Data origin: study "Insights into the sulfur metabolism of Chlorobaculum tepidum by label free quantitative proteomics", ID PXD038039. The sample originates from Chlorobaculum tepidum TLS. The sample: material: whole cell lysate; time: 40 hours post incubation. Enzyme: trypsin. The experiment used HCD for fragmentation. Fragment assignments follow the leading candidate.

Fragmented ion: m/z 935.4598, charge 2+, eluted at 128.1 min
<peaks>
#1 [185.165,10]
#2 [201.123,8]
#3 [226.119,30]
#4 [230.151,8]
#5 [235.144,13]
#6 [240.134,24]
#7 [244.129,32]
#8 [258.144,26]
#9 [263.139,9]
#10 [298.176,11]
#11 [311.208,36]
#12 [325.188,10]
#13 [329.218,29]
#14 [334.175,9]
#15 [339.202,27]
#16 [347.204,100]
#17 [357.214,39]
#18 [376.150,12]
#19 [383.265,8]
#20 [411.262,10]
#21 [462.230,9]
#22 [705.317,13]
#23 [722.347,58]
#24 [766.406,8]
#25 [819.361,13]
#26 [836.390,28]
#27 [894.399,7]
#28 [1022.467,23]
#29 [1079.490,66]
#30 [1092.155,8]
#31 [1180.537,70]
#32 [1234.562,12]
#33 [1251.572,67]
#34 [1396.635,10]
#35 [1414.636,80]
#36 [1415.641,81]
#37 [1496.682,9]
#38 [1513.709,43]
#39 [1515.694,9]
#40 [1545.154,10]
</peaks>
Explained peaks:
347.204,y3
462.230,y4
722.347,y6
836.390,y7
1022.467,y8
1079.490,y9
1180.537,y10
1251.572,y11
1414.636,y12
1513.709,y13
244.129,b3
357.214,b4
705.317,y6-NH3
819.361,y7-NH3
1396.635,y12-H2O
1496.682,y13-NH3
226.119,b3-H2O
339.202,b4-H2O
329.218,a4
201.123,int SI
235.144,int VY-CO
240.134,int GSI-H2O
258.144,int GSI
263.139,int VY
334.175,int VYA
376.150,int PYD
1415.641,y12 13C
Best hit: VGSIVYATGWNPYDATR (0.99)
Calculated mass: 1868.9057 Da; Precursor mass error: -0.4 ppm; Explained intensity: 86%; Bond coverage: 11 of 16; Protein match: Heterodisulfide reductase, subunit A (hdrA-1, Q8KE26); Observed mass: 1868.905 Da; Order not shown by the fragments: V1-S3, P12-Y13, A15-R17